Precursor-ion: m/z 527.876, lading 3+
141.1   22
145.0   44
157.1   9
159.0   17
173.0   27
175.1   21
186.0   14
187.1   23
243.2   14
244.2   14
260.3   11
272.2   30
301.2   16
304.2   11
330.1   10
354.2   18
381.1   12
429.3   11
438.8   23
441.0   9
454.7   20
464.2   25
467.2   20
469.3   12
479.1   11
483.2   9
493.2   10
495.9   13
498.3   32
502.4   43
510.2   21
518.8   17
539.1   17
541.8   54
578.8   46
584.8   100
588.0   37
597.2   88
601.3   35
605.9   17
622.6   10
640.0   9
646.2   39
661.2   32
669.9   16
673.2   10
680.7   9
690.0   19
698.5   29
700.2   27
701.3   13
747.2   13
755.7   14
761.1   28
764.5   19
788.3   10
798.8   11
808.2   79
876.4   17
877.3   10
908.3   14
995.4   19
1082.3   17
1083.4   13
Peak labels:
175.1 y1 +R
304.2 y2 +E
464.2 y3 +C[+57.0215]
601.3 y4 +H
301.2 y4++
908.3 y6 +FC[+57.0215]
454.7 y6++
995.4 y7 +S
498.3 y7++
541.8 y8++ +S
605.9 y9++ +Q
669.9 y10++ +Q
698.5 y11++ +G
187.1 b2 +AD
640.0 b11++
157.1 y1-H2O
354.2 b4-H2O
483.2 b5-NH3
159.0 a2
Potential peptides:
1. ADGQQSSFC[+57.0215]HC[+57.0215]ER (prob. 99%)
Modifications: carbamidomethylation on C9 and carbamidomethylation on C11; Calculated mass: 1580.6096 Da; Intensity explained: 27%; Bond coverage: 10 of 12; Protein match: Sterol regulatory element-binding protein 2 (SREBF2, Q12772); Location: 935-947; Organism: Homo sapiens; Residues the ladder does not order: A1-D2, F8-C9

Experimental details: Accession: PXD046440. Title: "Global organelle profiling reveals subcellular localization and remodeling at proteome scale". Species in the dataset: Homo sapiens and Human coronavirus OC43. Conditions of this sample: strain: HEK293; material: cells. The digestion used trypsin. Fragment spectra were generated by HCD and measured on Orbitrap Fusion Lumos. Expect fragment mass errors of up to 0.5 m/z.